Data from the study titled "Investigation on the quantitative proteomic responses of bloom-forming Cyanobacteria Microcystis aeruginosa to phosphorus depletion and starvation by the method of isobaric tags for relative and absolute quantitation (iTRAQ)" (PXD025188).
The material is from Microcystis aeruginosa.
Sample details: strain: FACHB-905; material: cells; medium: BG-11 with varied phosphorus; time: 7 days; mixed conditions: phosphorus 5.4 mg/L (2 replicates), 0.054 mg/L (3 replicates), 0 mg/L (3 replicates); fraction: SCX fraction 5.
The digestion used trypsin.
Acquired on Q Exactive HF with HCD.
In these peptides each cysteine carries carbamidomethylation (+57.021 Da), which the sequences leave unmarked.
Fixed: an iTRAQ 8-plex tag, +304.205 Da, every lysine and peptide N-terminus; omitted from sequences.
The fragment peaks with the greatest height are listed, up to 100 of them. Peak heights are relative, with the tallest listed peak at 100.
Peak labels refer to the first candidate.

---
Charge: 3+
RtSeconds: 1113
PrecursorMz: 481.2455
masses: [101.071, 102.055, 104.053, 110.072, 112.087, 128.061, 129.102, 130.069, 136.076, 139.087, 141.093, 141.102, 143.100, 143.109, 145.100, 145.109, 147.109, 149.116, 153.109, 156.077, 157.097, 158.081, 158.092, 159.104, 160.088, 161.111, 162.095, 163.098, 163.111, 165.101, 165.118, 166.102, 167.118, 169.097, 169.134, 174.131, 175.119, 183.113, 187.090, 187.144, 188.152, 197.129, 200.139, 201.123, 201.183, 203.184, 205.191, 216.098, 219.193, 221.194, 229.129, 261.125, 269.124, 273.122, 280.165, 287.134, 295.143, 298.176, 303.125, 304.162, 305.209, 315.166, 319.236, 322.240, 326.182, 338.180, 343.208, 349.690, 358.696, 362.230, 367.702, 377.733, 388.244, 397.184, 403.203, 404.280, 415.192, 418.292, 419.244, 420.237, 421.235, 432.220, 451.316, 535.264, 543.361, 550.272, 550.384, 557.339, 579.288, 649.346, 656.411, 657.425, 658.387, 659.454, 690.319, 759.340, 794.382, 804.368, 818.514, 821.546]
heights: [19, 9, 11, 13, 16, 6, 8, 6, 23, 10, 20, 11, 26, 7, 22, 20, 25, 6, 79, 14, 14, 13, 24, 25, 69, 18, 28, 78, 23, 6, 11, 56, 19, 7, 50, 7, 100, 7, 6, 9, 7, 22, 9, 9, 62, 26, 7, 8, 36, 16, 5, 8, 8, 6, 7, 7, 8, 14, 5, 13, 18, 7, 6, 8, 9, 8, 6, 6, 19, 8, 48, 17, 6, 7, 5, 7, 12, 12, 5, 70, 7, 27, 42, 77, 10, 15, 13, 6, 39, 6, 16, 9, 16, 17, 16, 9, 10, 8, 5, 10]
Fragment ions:
- 175.12: y(1) +R
- 304.16: y(2) +E
- 432.22: y(3) +Q
- 579.29: y(4) +F
- 794.38: y(6) +SQ
- 420.24: b(1) +D
- 535.26: b(2) +D
- 158.09: y(1)-NH3
- 287.13: y(2)-NH3
- 415.19: y(3)-NH3
- 690.32: y(5)-NH3
- 101.07: immonium Q
- 102.06: immonium E
- 112.09: immonium R-NH3
Proposed peptide: DDLSQFQER - almost certain, 99%
Modifications: only the fixed ones
Monoisotopic mass: 1440.7152 Da
Cleavages seen: 7 of 8
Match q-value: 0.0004
Neutral mass: 1440.715 Da
Order not shown by the fragments: S4-Q5